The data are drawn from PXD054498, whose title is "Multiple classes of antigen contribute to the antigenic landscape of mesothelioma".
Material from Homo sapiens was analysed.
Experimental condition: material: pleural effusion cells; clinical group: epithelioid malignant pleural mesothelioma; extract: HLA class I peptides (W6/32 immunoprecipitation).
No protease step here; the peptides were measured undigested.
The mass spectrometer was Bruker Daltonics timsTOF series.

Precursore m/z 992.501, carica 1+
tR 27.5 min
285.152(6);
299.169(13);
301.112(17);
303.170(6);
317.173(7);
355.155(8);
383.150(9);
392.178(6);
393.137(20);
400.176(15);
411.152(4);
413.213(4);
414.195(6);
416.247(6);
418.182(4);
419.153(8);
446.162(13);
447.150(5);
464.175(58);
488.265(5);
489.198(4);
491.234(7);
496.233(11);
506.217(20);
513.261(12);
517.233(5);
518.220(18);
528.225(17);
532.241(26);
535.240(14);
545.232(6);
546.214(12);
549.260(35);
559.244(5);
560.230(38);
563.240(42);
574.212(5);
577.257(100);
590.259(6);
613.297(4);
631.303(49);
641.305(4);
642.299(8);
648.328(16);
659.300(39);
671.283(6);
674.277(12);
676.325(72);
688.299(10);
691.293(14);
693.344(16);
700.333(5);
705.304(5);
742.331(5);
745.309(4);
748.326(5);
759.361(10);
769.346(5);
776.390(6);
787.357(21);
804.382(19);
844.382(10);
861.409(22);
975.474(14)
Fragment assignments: 416.247 = y4, 392.178 = b3 +IYD, 506.217 = b4 +N, 577.257 = b5 +A, 676.325 = b6 +V, 804.382 = b7 +Q, 861.409 = b8 +G, 299.169 = y3-H2O, 489.198 = b4-NH3, 559.244 = b5-H2O, 560.230 = b5-NH3, 659.300 = b6-NH3, 787.357 = b7-NH3, 844.382 = b8-NH3, 549.260 = a5, 648.328 = a6, 776.390 = a7, 975.474 = precursor-NH3, 285.152 = internal-NAV, 301.112 = internal-DNA, 393.137 = internal-YDN, 400.176 = internal-DNAV, 413.213 = internal-NAVQ, 464.175 = internal-YDNA
Plausible peptides: {"IYDNAVQGL": "near certain"}
Modified residues: none
Matched intensity: 58%
Bond coverage: 6 of 8
From protein: Leucine-rich repeat-containing protein 59 (LRRC59, Q96AG4)
Position in protein: 283-291
Precursor neutral mass: 991.494 Da
Residues the ladder does not order: I1-D3